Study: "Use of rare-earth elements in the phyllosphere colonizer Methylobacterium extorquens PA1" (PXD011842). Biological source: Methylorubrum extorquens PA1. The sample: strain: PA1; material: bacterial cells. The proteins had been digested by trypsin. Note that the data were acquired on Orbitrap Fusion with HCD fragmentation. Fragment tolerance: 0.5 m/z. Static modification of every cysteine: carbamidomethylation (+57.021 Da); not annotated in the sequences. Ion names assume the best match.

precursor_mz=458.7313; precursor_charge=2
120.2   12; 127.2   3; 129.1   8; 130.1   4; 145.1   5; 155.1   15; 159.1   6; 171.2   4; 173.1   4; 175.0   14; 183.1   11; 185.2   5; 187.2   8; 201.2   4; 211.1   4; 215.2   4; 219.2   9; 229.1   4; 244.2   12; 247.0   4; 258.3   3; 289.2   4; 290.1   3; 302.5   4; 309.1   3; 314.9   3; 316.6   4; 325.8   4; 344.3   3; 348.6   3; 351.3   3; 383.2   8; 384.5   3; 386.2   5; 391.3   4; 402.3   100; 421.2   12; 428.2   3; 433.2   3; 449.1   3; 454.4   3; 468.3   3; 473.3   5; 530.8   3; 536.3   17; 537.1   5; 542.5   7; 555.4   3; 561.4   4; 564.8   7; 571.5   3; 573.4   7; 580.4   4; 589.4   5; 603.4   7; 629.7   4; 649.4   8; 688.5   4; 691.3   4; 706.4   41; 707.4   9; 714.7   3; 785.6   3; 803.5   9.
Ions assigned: 175.0 (y1) | 183.1 (a2) | 211.1 (b2) | 402.3 (y7^2) | 421.2 (y3) | 536.3 (y4) | 537.1 (y4 M+1) | 649.4 (y5) | 706.4 (y6) | 707.4 (y6 M+1) | 803.5 (y7)
Best hit: LPGIDMDR, probability 99%
Calculated monoisotopic mass: 915.4484 Da; Precursor error: -0.4 ppm; Bonds covered: 6 of 7; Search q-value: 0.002; Precursor neutral mass: 915.448 Da